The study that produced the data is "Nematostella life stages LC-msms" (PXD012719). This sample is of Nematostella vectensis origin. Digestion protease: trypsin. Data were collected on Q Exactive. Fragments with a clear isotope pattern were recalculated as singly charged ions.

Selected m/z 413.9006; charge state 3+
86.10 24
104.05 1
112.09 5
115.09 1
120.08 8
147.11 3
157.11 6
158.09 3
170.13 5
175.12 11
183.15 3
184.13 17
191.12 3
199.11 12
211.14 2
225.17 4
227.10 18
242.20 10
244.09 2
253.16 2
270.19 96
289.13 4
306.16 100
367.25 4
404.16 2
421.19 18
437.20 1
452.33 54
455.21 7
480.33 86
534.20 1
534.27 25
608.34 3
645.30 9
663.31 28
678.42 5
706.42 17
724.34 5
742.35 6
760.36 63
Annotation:
86.10 imm L/I
104.05 imm M
112.09 imm R-NH3
157.11 y1-H2O
158.09 y1-NH3
175.12 y1
183.15 internal IP-CO
184.13 b3^2+
199.11 internal PE-CO
211.14 internal IP
227.10 internal PE
242.20 a2
253.16 b2-NH3
270.19 b2
289.13 y2-NH3
306.16 y2
367.25 b3
404.16 y3-NH3
421.19 y3
452.33 a4
455.21 internal PEID
480.33 b4
534.27 y4
645.30 y5-H2O
663.31 y5
678.42 a6
706.42 b6
742.35 y6-H2O
760.36 y6
Rank 1: RIPLPEIDMR
Probability correct: 0.99
Lower-ranked matches: none
Formula: C54H94N16O15S; Monoisotopic mass: 1238.6805 Da; Bond coverage: 8 of 9; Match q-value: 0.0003; Protein match: Mitochondrial-processing peptidase subunit beta (NEMVEDRAFT_v1g168160, A7S9Y6); Taxon: Nematostella vectensis; Observed mass: 1238.680 Da